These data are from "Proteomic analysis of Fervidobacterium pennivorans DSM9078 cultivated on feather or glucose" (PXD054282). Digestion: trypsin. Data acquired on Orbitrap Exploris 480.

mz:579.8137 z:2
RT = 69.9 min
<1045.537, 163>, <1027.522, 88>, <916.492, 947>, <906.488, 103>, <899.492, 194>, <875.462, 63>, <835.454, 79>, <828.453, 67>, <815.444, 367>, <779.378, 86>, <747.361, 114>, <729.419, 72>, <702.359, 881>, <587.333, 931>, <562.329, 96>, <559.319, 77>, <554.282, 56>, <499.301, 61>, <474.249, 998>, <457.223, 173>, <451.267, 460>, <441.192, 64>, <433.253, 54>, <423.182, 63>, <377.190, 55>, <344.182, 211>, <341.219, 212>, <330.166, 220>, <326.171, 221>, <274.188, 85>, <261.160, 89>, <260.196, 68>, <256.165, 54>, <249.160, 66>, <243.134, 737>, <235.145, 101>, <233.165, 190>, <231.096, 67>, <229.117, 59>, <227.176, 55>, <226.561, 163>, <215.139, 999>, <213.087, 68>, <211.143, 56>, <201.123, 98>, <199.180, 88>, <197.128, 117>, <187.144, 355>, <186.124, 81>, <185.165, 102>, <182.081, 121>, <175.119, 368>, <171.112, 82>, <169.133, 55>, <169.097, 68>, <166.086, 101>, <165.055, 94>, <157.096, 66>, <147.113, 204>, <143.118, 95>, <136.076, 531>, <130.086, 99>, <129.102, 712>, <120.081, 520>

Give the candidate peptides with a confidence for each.
#1 LETLDIPAMR, probability 99%

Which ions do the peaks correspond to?
int PA 169.097 | y1 175.119 | int LD-CO 201.123 | int IP 211.143 | int ET-H2O 213.087 | a2 215.139 | int LD 229.117 | int ET 231.096 | b2 243.134 | b3-H2O 326.171 | int TLD 330.166 | b3 344.182 | y4-NH3 457.223 | y4 474.249 | b5-H2O 554.282 | y5 587.333 | y6 702.359 | y7 815.444 | b8-H2O 835.454 | y8 916.492 | y9-H2O 1027.522 | y9 1045.537

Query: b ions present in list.
b2 and b3.

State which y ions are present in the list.
y1, y4, y5, y6, y7, y8 and y9.

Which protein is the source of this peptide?
Monosaccharide ABC transporter ATP-binding protein, CUT2 family (Ferpe_1691, H9UE06), residues 128 to 137.